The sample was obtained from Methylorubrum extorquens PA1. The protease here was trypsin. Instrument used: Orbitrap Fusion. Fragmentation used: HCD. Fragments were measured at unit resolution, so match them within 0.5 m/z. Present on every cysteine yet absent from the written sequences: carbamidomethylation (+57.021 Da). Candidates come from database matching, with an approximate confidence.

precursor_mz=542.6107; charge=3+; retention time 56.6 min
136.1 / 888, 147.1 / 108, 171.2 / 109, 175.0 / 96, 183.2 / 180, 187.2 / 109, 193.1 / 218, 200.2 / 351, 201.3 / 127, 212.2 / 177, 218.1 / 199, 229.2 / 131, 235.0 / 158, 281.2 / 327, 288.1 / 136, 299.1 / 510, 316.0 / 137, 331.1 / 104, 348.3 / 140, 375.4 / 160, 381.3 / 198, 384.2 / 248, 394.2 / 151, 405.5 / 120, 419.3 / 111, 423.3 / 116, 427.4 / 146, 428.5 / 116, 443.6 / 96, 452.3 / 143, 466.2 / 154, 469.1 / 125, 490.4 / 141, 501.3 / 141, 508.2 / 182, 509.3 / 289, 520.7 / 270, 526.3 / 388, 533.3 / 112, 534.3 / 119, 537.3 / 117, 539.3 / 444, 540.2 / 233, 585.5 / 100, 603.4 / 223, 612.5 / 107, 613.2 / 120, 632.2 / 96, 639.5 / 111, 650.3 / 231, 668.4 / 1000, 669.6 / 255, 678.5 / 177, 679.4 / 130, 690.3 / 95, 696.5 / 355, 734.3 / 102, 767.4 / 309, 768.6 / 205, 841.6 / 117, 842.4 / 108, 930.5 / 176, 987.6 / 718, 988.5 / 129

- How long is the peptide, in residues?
  Residue count: 15.

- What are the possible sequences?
  QVPNSIGYVESAYAK
Confidence: very high
Next best: none in contention

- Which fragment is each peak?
  668.4 [y6]; 136.1 [imm. Y]; 987.6 [y9]; 539.3 [y5]; 526.3 [b5]; 200.2 [a2 or y2-H2O]; 767.4 [y7]; 509.3 [b5-NH3]; 669.6 [y6+i]; 384.2 [y7(2+)]; 218.1 [y2]; 381.3 [y3]; 930.5 [y8]; 452.3 [y4]; 988.5 [y9+i]; 639.5 [b6]; 147.1 [y1]

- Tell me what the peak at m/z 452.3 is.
  The ion y4 gives the peak at m/z 452.3; it corresponds to the last 4 residues (AYAK), charge 1+.

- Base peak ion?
  The peak at m/z 668.4 belongs to y6, i.e. the last 6 residues (ESAYAK), charge 1+.